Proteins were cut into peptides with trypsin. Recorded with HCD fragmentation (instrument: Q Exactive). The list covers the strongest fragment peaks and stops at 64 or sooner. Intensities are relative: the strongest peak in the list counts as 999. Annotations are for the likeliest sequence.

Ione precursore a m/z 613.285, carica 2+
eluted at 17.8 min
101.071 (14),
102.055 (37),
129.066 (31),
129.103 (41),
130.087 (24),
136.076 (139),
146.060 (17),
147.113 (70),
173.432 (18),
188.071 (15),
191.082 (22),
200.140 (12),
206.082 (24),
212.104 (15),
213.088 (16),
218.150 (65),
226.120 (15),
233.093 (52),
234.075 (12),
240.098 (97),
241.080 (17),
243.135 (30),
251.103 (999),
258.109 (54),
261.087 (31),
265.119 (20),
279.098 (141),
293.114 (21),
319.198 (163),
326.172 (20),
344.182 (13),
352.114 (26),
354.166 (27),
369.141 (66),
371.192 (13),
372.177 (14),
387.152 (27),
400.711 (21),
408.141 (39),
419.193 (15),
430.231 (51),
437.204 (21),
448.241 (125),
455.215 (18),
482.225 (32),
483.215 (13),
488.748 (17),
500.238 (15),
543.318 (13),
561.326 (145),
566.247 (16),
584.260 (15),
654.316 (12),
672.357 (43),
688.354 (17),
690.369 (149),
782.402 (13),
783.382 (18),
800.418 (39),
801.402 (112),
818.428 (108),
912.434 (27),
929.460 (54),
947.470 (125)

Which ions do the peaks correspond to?
147.113,y1
218.150,y2
319.198,y3
448.241,y4
561.326,y5
690.369,y6
818.428,y7
947.470,y8
279.098,b2
408.141,b3
129.103,y1-H2O
130.087,y1-NH3
200.140,y2-H2O
430.231,y4-H2O
543.318,y5-H2O
672.357,y6-H2O
800.418,y7-H2O
801.402,y7-NH3
400.711,y7-H2O++
929.460,y8-H2O
261.087,b2-H2O
251.103,a2
240.098,EQ-H2O internal
243.135,EL internal
258.109,EQ internal
265.119,YE-CO internal
293.114,YE internal
326.172,LET-H2O internal
344.182,LET internal
354.166,ELE-H2O internal
369.141,EQE-H2O internal
371.192,QEL internal
372.177,ELE internal
387.152,EQE internal
500.238,EQEL internal
101.071,imm(Q)
102.055,imm(E)
136.076,imm(Y)

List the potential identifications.
DYEQELETAK
Confidence in the match: near certain, 99%
Alternatives: none found

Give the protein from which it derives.
Actin-7 (ACT7, P53492), residues 224 to 233 (not unique: other genes encoding it, 2).

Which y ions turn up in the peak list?
y1, y2, y3, y4, y5, y6, y7 and y8.

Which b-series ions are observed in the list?
b2 and b3.

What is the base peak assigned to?
m/z 251.103 is due to a2, that is, the first 2 residues (DY), charge 1+, minus CO.